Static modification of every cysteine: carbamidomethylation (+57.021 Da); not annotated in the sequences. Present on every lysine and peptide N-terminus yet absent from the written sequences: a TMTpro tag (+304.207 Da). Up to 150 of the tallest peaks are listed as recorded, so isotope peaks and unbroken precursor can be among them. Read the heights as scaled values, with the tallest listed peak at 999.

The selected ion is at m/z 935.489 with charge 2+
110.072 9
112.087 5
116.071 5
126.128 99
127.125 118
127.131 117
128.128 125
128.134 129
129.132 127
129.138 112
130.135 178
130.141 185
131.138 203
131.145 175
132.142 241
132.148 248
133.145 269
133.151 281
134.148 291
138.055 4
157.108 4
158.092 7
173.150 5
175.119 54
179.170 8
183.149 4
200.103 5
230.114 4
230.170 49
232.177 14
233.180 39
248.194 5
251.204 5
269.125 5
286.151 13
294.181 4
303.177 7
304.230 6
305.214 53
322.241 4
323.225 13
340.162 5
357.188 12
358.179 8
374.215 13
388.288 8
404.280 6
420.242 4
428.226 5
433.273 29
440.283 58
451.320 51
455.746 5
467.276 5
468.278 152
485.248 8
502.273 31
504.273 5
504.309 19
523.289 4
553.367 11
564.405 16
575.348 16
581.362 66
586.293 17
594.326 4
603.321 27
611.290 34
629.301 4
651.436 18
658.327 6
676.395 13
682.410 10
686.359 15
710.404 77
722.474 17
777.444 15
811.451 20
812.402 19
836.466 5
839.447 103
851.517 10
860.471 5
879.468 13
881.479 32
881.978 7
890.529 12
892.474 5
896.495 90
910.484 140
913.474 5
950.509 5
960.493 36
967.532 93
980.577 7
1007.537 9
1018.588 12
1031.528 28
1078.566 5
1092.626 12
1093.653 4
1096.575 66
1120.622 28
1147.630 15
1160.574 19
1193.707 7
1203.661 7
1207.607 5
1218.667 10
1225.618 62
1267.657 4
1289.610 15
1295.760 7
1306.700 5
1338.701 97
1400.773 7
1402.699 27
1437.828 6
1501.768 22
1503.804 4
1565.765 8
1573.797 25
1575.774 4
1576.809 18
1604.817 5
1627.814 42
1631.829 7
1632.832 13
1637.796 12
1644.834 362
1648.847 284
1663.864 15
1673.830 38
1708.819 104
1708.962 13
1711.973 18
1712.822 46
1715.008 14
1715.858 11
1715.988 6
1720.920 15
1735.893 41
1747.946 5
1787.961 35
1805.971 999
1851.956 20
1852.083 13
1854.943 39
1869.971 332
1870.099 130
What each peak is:
  175.119 y1
  303.177 y2
  374.215 y3
  502.273 y4
  603.321 y5
  960.493 y8
  1031.528 y9
  1160.574 y10
  1289.610 y11
  1402.699 y12
  468.278 b1
  581.362 b2
  710.404 b3
  839.447 b4
  910.484 b5
  1007.537 b6
  1120.622 b7
  1267.657 b8
  157.108 y1-H2O
  158.092 y1-NH3
  286.151 y2-NH3
  357.188 y3-NH3
  485.248 y4-NH3
  586.293 y5-NH3
  686.359 y6-CH4SO
  896.495 y8-CH4SO
  967.532 y9-CH4SO
  1096.575 y10-CH4SO
  1225.618 y11-CH4SO
  1338.701 y12-CH4SO
  892.474 b5-H2O
  1203.661 b8-CH4SO
  1503.804 b11-CH4SO
  440.283 a1
  553.367 a2
  682.410 a3
  811.451 a4
  1092.626 a7
  1869.971 precursor
  358.179 PLM(+15.99) internal
  658.327 PLM(+15.99)TQA internal
  112.087 imm R-NH3
  305.214 cleaved tag
  126.128 reporter
  127.125 reporter
  127.131 reporter
  128.128 reporter
  128.134 reporter
  129.132 reporter
  129.138 reporter
  130.135 reporter
  130.141 reporter
  131.138 reporter
  131.145 reporter
  132.142 reporter
  132.148 reporter
  133.145 reporter
  133.151 reporter
  134.148 reporter
Best match: YLEEAPLM(+15.99)TQAQR (high, 99%)
Mods: oxidation on M8 | Molecular formula: C75[13C]7H133N19[15N]2O26S | Calculated mass: 1868.9627 Da | Share of listed intensity explained: 61% | Bonds covered: 12 of 12 | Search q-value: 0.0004 | From protein: Tether containing UBX domain for GLUT4 isoform X1 (ASPSCR1, A0A9F2PN57) | Species: Python bivittatus | Precursor neutral mass: 1868.963 Da | Residues whose order the peaks leave open: none

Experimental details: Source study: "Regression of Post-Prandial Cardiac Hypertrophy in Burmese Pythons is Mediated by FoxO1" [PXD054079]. The biological source of the sample is Python bivittatus. Protein digestion was performed with trypsin. Analysis was carried out on Q Exactive HF-X. Fragments with a clear isotope pattern were recalculated as singly charged ions.